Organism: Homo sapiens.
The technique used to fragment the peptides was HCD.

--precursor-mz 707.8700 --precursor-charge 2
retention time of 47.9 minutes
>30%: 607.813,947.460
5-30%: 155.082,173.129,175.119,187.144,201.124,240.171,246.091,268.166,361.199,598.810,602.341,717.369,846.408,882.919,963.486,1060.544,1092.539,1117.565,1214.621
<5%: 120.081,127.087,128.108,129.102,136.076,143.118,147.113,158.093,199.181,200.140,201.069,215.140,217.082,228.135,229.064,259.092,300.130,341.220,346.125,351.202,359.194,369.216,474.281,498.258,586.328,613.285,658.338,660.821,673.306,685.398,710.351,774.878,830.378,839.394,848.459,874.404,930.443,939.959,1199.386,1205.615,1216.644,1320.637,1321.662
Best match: VTPGITEDQLWR (secure)
Modified residues: none
Monoisotopic mass: 1413.7252 Da
Precursor error: +0.2 ppm
Source protein: Sideroflexin-3 (SFXN3, Q9BWM7)
Protein positions: 58-69
Taxon: Homo sapiens
Order taken from the database: none
Peak labels:
  127.087 PG-CO internal
  155.082 PG internal
  158.093 y1-NH3
  173.129 a2
  175.119 y1
  187.144 IT-CO internal
  201.124 b2
  215.140 IT internal
  268.166 PGI internal
  346.125 TED internal
  361.199 y2
  369.216 TPGI internal
  474.281 y3
  498.258 PGITE internal
  598.810 y10-H2O^2+
  602.341 y4
  607.813 y10^2+
  613.285 PGITED internal
  658.338 y11^2+
  717.369 y5
  846.408 y6
  947.460 y7
  1060.544 y8
  1117.565 y9
  1214.621 y10